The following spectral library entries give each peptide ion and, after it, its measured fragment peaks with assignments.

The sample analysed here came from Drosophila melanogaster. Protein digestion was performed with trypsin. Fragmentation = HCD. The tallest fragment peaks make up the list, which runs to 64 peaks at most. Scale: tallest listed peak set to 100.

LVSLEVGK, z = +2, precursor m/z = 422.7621
110.072 1
120.082 3
129.103 11 y1-H2O
130.087 4 y1-NH3
136.076 5
147.113 8 y1
173.129 17 int SL-CO
175.120 1
182.082 1
183.113 2 int SL-H2O
185.166 100 a2
186.125 5 y2-H2O
187.109 2 y2-NH3
187.145 2
201.124 20 int SL
204.135 28 y2
211.109 1 int EV-H2O
213.161 21 b2
215.140 2 int LE-CO
217.134 1
229.119 2 int EV
243.135 3 int LE
244.166 1
258.146 2
282.183 3 b3-H2O
300.193 2 b3
302.172 1
303.184 1
303.204 33 y3
303.403 6
312.157 1 int SLE-H2O
330.144 1
330.167 31 int SLE
346.184 1
377.205 2
387.189 2
400.231 2
401.241 4
411.226 2
414.236 8 y4-H2O
427.221 1
429.236 9 int VSLE
432.247 12 y4
461.211 1
468.247 2
486.258 2
490.287 1
532.250 4
545.332 7 y5
591.339 2
614.352 2 y6-H2O
632.364 95 y6
642.346 1
644.352 2
674.601 2
713.423 3 y7-H2O
727.402 1
731.432 19 y7
Estimated probability: 0.99

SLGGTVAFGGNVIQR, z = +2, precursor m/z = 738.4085
110.072 19
120.081 53 imm. F
129.103 23
130.087 6
132.102 7
136.076 12
147.113 13
169.134 8
173.129 34 a2
175.120 12 y1
179.049 7
197.129 10
198.088 7 int GGT-H2O
201.124 21 b2
203.140 10
204.135 11
205.098 10 int FG
216.099 7 int GGT
251.151 8
258.146 5 b3
269.162 7
280.167 12
297.158 9 b4-H2O
298.178 5
303.178 10 y2
303.386 6
303.408 13
304.142 6
314.185 6
315.167 11 b4
322.152 9
332.194 11
363.168 9
366.179 8
380.194 13
398.205 17 b5-H2O
416.216 6 b5
416.262 7 y3
431.262 9
435.237 6
479.263 10
497.274 10 b6-H2O
564.281 5
568.311 8 b7-H2O
586.303 13
627.385 27
635.320 8
646.355 6
686.400 12 y6
742.412 7
743.419 74 y7
849.413 17
890.488 89 y8
912.521 7
961.525 100 y9
1041.561 11
1049.531 21
1060.594 35 y10
1107.569 9
1125.578 5
1154.649 7
1161.644 6 y11
1171.601 9
1275.685 15 y13
Estimated probability: 0.99

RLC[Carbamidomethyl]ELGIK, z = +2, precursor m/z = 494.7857
102.056 12 imm. E
104.054 9
110.072 23
115.087 9
120.082 14
129.103 76 y1-H2O
130.087 61 y1-NH3
136.076 52
143.119 22
147.114 82 y1
155.082 19
165.055 15
173.129 18
175.120 32
178.054 14
182.082 52
183.114 20
183.150 17
193.098 30
201.124 33
210.026 14
211.109 13
211.145 11
212.104 12
227.140 23
239.104 42
257.162 12
258.146 17
260.198 11 y2
272.173 55
275.173 16
303.396 50
317.220 14 y3
325.152 10
374.241 17
375.168 12
389.132 11
401.216 10
417.248 11
430.304 11 y4
437.726 26
489.267 9
500.286 12
521.213 11
539.224 17
546.290 29
559.270 32 b4
560.310 26
634.297 12
645.357 9
652.308 16
663.349 10
672.352 10 b5
675.335 38
720.370 25
729.375 95 b6
751.373 11
759.404 23
762.366 81
777.393 100
808.398 9
814.466 65 a7
842.461 38 b7
874.447 23
Estimated probability: 0.98

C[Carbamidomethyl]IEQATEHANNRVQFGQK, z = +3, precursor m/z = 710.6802
101.072 3 imm. Q
102.056 3 imm. E
129.103 21 y1-H2O
130.087 4 y1-NH3
133.044 9 a1
136.076 10
147.113 10 y1
155.083 3
155.119 5
161.038 4
175.120 5
183.114 7
210.026 14
210.853 4
210.864 32
210.878 21
210.887 14
210.896 9
210.904 6
210.913 4
229.102 8
240.099 4
240.135 4 y4(2+)
246.128 100 a2
248.124 4
258.146 4 y2-NH3
259.094 3
274.123 23 b2
294.182 10
303.403 14
304.115 8
328.115 4
332.194 4 y3
389.206 4
403.166 8 b3
417.198 4
420.190 4
479.264 6 y4
500.812 4
574.245 3
649.840 7 y11(2+)
701.398 4
764.469 11
764.888 4 y13(2+)
765.387 7 y13(2+) isotope
800.404 9 y14(2+)
800.908 10 y14(2+) isotope
844.453 5
847.411 7
855.918 9 y15-NH3(2+)
861.525 3
864.435 5 y15(2+)
919.948 7 y16-H2O(2+)
920.451 12 y16-NH3(2+)
922.431 3
923.444 4
928.959 20 y16(2+)
939.486 14
958.577 12
961.463 6
1019.408 3
1138.588 33
1161.599 5
1298.673 4 y11
Estimated probability: 0.99